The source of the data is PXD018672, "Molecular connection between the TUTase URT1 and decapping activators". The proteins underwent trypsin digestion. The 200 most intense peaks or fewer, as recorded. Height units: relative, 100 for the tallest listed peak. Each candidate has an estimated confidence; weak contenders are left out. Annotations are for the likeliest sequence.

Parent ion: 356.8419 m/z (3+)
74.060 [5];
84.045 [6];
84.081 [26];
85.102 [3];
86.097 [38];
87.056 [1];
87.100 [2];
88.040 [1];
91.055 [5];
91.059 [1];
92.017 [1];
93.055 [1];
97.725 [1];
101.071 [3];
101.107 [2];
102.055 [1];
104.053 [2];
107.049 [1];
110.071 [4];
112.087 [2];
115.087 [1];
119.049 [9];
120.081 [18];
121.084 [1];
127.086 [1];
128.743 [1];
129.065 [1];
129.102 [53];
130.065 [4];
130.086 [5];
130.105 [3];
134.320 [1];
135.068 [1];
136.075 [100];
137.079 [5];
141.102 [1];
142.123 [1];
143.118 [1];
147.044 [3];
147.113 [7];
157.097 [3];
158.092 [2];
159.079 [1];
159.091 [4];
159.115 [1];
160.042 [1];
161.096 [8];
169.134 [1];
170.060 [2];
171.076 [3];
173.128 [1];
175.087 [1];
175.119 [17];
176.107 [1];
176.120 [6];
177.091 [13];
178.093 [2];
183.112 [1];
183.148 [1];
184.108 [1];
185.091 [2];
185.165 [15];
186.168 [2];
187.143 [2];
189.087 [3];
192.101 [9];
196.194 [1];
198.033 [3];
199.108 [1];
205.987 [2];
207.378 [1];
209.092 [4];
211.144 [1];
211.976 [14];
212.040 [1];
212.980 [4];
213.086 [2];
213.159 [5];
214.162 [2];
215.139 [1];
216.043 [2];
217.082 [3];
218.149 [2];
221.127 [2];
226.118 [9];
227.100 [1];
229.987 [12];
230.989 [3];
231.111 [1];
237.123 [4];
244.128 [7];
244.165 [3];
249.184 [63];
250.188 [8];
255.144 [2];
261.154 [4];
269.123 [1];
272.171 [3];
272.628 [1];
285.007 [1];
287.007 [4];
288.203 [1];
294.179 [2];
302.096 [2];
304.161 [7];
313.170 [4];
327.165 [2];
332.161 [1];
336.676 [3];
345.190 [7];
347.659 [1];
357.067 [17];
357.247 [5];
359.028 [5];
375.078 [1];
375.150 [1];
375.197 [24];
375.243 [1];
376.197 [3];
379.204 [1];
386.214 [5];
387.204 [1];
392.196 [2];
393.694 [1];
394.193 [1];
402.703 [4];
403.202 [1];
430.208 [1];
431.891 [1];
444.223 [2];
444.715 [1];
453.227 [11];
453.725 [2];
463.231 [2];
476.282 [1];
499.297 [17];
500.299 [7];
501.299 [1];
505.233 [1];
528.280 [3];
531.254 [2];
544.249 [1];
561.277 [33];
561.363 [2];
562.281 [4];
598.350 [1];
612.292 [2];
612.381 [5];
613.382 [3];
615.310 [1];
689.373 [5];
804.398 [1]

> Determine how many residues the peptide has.
It has 8 residues.

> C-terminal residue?
It is arginine (R).

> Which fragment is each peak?
74.060: immonium T, 84.045: immonium E-18, 84.081: immonium K-17, 88.040: immonium D, 101.107: immonium K, 102.055: immonium E, 112.087: immonium R-17, 136.075: immonium Y, 137.079: immonium Y M+1, 158.092: y1-17, 159.091: immonium W, 175.119: y1, 176.120: y1 M+1, 237.123: a2, 272.628: y4-17^2+, 304.161: y2, 336.676: y5-17^2+, 345.190: y5^2+, 347.659: b5^2+, 375.197: y3, 376.197: y3 M+1, 393.694: y6-18^2+, 394.193: y6-17^2+, 402.703: y6^2+, 403.202: y6^2+ M+1, 430.208: internal-DKW, 444.223: y7-18^2+, 444.715: y7-17^2+, 453.227: y7^2+, 453.725: y7^2+ M+1, 531.254: internal-TDKW, 544.249: y4-17, 561.277: y4, 562.281: y4 M+1, 689.373: y5, 804.398: y6

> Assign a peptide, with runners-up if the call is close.
YTDKWAER - 99%

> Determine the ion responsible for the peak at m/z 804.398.
The ion at m/z 804.398 is y6, corresponding to the last 6 residues (DKWAER), charge 1+.

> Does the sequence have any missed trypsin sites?
The enzyme failed to cut after K4, giving a count of 1.